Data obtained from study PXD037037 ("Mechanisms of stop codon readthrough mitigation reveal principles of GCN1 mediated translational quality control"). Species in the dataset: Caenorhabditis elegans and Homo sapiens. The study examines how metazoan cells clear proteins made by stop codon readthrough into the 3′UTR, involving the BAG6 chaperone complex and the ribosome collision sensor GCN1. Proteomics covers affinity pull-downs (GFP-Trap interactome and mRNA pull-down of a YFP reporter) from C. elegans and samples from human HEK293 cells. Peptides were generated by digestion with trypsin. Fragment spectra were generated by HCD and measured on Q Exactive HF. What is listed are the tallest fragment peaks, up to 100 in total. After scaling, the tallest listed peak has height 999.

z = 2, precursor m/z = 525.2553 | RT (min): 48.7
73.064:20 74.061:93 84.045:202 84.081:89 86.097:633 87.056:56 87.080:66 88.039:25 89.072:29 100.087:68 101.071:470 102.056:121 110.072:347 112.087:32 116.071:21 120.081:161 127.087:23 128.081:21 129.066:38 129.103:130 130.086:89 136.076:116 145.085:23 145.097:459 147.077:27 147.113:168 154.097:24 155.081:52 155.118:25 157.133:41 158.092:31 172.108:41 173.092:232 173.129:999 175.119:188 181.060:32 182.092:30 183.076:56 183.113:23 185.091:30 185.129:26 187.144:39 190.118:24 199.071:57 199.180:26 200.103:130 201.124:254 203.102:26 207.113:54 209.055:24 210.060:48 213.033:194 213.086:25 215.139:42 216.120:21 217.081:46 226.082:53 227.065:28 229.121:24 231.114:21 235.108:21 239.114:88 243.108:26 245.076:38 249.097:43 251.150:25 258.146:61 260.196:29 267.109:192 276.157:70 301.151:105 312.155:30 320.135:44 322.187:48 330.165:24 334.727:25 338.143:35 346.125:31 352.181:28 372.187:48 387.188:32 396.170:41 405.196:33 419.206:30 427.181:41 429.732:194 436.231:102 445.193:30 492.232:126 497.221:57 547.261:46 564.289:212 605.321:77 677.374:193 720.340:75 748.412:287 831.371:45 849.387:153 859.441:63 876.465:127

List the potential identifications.
SLEDISEEK, 0.99

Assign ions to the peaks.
{"Imm-E-H2O": 84.045, "Imm-K-NH3": 84.081, "Imm-L/I": 86.097, "Imm-D": 88.039, "Imm-E": 102.056, "y1-H2O": 129.103, "y1-NH3": 130.086, "y1": 147.113, "a2": 173.129, "b2-H2O": 183.113, "b2": 201.124, "y2-H2O": 258.146, "y2": 276.157, "b3-H2O": 312.155, "b3": 330.165, "int(SEE)": 346.125, "y3-H2O": 387.188, "y3": 405.196, "b4-H2O": 427.181, "b4": 445.193, "y4": 492.232, "y5": 605.321, "y6": 720.340, "y7-H2O": 831.371, "y7": 849.387}